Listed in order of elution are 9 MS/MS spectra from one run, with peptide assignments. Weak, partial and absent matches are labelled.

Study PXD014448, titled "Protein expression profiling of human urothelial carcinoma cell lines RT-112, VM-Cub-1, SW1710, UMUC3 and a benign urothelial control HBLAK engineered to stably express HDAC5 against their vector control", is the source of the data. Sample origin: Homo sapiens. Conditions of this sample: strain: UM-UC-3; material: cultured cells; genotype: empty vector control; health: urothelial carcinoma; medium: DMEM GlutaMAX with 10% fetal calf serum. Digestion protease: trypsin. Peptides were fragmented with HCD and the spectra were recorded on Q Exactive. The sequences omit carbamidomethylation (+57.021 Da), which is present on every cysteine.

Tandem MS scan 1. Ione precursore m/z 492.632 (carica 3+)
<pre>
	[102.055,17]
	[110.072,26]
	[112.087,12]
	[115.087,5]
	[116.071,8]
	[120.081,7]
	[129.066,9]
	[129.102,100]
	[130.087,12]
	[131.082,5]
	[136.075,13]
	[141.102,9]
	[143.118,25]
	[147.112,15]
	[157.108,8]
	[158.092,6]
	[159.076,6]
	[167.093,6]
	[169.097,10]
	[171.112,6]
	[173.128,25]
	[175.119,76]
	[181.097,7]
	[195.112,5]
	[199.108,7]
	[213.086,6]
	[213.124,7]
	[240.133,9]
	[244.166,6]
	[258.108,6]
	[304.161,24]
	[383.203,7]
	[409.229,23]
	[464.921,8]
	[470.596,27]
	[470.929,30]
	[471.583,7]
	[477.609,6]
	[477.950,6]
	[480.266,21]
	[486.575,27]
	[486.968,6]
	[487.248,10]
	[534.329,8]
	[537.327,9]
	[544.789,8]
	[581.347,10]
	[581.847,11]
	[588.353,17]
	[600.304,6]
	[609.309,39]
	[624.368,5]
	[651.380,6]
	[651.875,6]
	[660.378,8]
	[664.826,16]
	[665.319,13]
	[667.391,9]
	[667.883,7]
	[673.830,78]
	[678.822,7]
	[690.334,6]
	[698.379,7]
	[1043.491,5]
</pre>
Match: no peptide assigned

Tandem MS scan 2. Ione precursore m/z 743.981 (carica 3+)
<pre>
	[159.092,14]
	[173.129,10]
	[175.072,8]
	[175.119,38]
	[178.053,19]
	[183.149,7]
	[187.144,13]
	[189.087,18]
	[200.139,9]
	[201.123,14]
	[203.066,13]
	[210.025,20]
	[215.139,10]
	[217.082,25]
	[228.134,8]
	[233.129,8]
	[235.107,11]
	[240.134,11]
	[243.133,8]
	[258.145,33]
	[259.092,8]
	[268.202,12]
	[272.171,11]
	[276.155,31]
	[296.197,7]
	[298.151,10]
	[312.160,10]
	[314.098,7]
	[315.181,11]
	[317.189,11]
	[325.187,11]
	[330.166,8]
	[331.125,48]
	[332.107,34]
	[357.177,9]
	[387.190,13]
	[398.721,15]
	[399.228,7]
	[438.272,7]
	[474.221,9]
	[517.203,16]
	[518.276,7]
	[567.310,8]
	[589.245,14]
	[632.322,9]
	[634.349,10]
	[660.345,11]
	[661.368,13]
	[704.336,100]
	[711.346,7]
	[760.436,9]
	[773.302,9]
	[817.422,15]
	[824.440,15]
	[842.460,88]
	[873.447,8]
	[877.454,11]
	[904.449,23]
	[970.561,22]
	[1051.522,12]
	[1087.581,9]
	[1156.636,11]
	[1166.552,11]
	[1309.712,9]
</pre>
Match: none found

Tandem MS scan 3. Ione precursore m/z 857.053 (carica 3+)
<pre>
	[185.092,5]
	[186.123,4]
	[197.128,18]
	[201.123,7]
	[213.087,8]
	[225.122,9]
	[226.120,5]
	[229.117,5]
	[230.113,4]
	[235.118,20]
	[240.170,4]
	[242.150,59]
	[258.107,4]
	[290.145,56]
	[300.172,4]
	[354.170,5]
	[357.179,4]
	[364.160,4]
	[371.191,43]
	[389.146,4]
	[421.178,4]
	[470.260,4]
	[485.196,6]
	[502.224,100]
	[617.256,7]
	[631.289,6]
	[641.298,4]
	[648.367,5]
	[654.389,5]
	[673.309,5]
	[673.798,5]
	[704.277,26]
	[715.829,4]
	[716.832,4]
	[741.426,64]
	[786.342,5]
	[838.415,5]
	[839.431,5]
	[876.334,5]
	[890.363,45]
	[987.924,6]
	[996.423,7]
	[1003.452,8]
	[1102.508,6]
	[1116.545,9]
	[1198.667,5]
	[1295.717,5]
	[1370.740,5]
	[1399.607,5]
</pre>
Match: unknown

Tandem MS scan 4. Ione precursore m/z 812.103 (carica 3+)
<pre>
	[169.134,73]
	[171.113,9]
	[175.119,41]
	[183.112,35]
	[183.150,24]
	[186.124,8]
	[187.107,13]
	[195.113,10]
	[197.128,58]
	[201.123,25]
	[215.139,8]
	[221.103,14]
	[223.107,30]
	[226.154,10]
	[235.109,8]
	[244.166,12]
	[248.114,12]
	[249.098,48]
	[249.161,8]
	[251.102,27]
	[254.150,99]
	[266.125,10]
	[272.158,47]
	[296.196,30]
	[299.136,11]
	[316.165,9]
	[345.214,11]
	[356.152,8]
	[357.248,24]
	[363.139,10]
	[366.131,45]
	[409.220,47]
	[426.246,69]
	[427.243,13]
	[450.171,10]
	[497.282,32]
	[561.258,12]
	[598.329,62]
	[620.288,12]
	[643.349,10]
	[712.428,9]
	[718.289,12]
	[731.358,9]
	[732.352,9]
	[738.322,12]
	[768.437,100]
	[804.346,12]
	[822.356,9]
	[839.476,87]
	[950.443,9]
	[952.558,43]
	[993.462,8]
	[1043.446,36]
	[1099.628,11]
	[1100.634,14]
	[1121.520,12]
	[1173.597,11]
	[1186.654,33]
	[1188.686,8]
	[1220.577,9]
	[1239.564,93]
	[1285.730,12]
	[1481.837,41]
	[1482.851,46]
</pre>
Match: unidentified

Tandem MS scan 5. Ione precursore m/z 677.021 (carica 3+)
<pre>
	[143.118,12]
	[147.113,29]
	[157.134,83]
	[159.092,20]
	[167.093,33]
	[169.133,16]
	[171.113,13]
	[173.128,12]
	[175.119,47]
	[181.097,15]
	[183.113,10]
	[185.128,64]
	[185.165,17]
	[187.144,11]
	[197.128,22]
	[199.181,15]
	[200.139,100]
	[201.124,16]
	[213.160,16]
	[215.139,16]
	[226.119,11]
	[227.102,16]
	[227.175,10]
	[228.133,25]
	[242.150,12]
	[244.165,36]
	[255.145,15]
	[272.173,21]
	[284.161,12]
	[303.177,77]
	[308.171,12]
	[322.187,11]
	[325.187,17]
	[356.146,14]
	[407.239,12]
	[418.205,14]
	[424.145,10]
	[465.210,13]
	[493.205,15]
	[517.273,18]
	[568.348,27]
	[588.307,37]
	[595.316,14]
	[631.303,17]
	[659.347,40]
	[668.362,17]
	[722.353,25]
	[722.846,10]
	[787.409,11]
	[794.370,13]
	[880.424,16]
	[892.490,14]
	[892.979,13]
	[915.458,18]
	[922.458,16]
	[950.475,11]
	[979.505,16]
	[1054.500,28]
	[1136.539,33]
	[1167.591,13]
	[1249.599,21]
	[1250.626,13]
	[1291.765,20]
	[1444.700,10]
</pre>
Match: unidentified

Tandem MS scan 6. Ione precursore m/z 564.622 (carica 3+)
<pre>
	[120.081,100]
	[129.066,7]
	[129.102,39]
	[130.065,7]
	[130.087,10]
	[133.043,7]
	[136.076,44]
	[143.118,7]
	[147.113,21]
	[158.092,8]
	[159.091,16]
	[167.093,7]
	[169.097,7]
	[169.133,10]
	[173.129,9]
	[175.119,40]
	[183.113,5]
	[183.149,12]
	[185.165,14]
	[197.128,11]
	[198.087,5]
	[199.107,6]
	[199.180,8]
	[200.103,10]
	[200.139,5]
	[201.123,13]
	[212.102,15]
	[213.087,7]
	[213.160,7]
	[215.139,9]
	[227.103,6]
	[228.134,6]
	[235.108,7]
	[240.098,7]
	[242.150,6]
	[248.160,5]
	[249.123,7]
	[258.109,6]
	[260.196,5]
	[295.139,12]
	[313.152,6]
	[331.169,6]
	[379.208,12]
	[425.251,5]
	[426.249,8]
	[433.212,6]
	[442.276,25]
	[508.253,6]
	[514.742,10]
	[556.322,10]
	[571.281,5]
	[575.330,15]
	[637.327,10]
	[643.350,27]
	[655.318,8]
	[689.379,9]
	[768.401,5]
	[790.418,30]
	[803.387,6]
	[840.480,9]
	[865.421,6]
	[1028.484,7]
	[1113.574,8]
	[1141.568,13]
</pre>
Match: AQQEFAAGVFSNPAVR, 90%
Order not fixed by the main ion series: A1-Q2, Q3-V9, P13-V15
Fragment annotation: 120.081 [Imm-F]; 175.119 [y1+]; 790.418 [y7+]; 643.350 [y6+]; 442.276 [y4+]; 556.322 [y5+]; 200.103 [b2+]; 158.092 [y1-NH3+]; 228.134 [internal AGV]; 425.251 [y4-NH3+]

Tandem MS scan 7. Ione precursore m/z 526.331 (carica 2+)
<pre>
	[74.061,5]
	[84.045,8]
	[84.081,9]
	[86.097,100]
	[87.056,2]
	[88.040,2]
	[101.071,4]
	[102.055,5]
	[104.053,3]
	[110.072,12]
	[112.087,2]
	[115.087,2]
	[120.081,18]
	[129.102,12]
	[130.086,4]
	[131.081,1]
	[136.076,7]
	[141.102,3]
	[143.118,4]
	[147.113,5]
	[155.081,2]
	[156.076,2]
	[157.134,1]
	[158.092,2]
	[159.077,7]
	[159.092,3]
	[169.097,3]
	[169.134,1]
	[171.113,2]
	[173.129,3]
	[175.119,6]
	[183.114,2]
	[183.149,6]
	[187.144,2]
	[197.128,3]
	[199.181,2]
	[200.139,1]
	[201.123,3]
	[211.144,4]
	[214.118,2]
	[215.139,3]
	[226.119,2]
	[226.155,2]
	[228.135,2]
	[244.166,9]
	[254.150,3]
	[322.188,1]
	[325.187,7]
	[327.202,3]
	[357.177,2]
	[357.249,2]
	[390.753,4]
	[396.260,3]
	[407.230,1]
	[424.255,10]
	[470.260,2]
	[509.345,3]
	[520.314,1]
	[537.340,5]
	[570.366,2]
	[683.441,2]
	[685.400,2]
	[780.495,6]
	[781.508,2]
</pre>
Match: TGIPLNVLPK, 99%
Order not fixed by the main ion series: T1-G2, N6-V7
Fragment annotation: 86.097 [Imm-L/I]; 129.102 [y1-H2O+]; 424.255 [internal PLNV]; 244.166 [y2+]; 84.081 [Imm-K-NH3]; 325.187 [internal PLN]; 159.077 [b2+]; 780.495 [y7+]; 183.149 [internal IP-CO]; 147.113 [y1+]; 74.061 [a1+]; 537.340 [internal PLNVL]; 390.753 [y7++]; 211.144 [internal IP]; 143.118 [internal GI-CO]; 130.086 [y1-NH3+]; 254.150 [b3-H2O+]; 327.202 [internal LNV]; 214.118 [internal NV]; 570.366 [y5+]; 87.056 [Imm-N]; 357.249 [y3+]; 228.135 [internal LN]; 171.113 [internal GI]; 683.441 [y6+]; 226.155 [y2-H2O+]; 131.081 [a2+]; 200.139 [internal LN-CO]

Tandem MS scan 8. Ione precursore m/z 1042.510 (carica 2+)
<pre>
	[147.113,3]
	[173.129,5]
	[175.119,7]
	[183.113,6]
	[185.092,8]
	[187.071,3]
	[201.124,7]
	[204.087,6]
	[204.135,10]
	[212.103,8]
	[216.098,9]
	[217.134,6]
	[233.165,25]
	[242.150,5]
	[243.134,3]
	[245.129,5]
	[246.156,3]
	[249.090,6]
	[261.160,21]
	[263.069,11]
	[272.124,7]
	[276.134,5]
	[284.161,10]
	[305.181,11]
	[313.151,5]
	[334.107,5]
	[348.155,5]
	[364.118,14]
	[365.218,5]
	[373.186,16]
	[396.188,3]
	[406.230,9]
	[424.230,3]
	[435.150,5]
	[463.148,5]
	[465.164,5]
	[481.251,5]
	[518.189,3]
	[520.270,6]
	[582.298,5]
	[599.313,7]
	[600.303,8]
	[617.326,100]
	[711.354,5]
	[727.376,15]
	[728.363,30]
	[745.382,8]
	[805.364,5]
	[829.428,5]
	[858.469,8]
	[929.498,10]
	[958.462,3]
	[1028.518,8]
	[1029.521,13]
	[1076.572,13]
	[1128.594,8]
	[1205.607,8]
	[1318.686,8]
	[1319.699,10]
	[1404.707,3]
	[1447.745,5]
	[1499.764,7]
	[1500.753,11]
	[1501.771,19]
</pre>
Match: unknown

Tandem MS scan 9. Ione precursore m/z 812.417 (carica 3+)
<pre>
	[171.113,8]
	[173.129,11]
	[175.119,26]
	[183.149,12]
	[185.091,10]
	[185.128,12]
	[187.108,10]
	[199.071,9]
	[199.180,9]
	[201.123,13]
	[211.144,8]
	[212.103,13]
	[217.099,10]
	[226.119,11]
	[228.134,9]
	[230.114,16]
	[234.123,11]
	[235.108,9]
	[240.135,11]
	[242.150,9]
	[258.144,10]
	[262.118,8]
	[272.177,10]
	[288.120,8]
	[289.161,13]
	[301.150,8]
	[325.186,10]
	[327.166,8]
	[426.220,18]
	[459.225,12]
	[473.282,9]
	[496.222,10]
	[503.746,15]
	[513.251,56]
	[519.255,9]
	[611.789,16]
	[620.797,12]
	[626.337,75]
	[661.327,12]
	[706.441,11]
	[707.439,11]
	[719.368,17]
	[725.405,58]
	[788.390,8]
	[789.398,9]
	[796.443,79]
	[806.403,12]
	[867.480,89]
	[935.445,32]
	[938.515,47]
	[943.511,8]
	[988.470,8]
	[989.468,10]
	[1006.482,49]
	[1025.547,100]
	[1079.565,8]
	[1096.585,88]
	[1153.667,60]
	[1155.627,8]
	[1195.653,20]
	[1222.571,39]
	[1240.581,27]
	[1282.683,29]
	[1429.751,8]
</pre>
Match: KNFESLSEAFSVASAAAVLSHNR, 99%
Order not fixed by the main ion series: K1-E4, S5-L6
Fragment annotation: 1025.547 [y10+]; 867.480 [y8+]; 1096.585 [y11+]; 796.443 [y7+]; 626.337 [y5+]; 725.405 [y6+]; 513.251 [y4+]; 1006.482 [b9+]; 938.515 [y9+]; 1222.571 [b11-H2O+]; 935.445 [b8+]; 1282.683 [y13+]; 1240.581 [b11+]; 175.119 [y1+]; 1195.653 [y12+]; 426.220 [y3+]; 719.368 [b6+]; 230.114 [internal ASA]; 611.789 [b11-H2O++]; 503.746 [b9++]; 212.103 [internal ASA-H2O]; 201.123 [internal SL]; 289.161 [y2+]; 806.403 [b7+]; 459.225 [b8-H2O++]; 661.327 [b12-H2O++]; 620.797 [b11++]; 173.129 [internal SL-CO]; 240.135 [internal SVA-H2O]; 234.123 [internal NF-CO]; 226.119 [b2-NH3+]; 258.144 [internal SVA]; 496.222 [y4-NH3+]; 187.108 [internal SV]; 989.468 [b9-H2O+ isotope]; 242.150 [internal AAV]; 235.108 [internal FS]; 519.255 [b4+]; 288.120 [internal SEA]; 1429.751 [y14+]; 988.470 [b9-H2O+]; 171.113 [internal VA]; 788.390 [b7-H2O+]; 262.118 [internal NF]; 1079.565 [y11-NH3+]; 301.150 [internal ASAA]